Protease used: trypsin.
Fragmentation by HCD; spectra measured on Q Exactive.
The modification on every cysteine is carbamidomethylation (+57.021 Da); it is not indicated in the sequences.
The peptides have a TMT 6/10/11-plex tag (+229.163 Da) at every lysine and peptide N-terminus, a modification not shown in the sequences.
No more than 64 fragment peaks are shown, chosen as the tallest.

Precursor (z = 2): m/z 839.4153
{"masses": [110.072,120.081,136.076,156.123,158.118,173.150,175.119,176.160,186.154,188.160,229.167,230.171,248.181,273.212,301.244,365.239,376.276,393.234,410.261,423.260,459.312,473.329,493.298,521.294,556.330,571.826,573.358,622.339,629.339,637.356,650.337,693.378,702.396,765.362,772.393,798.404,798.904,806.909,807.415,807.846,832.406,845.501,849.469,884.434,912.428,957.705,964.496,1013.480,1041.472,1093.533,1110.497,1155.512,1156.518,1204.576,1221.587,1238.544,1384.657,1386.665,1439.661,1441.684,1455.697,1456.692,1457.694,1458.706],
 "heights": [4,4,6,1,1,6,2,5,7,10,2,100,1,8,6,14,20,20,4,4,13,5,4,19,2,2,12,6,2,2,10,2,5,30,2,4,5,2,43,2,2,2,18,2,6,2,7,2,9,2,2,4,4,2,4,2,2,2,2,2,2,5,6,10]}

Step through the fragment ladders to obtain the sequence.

The uncharged mass of the precursor at m/z 839.4153 (2+) is 1676.816 Da.

b series read N-terminus first; origin at a proton (1.007):
b1 393.234: +392.227 = Y with the terminal +229.16
b2 521.294: +128.060 = Q
b3 650.337: +129.043 = E
b4 765.362: +115.025 = D
b5 912.428: +147.066 = F
b6 1041.472: +129.044 = E
b7 1155.512: +114.040 = N
The last b ion falls 504.30 short of MH+ minus water, which corresponds to a gap, perhaps K(+229.16) + M(+15.99)

From these steps alone: YQEDFEN<gap 504.30>.

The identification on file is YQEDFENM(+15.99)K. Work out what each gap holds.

Gap 504.30 -> M(+15.99)K(+229.16) (504.293)
The peptide's calculated mass is 1676.812 Da.

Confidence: high, 99%
Peaks accounted for:
ion	m/z
whole tag	230.171
parent-CH4SO^2	807.415
b4	765.362
b1	393.234
y1	376.276
b2	521.294
y5-CH4SO	849.469
a1	365.239
y2-CH4SO	459.312
y3-CH4SO	573.358
b3	650.337
b6	1041.472
y6-CH4SO	964.496
a3	622.339
b5	912.428
immonium Y	136.076
y4-CH4SO	702.396
b7 13C	1156.518
b7	1155.512
a2	493.298
immonium F	120.081
a6	1013.480
a5	884.434
y7-CH4SO	1093.533
y3	637.356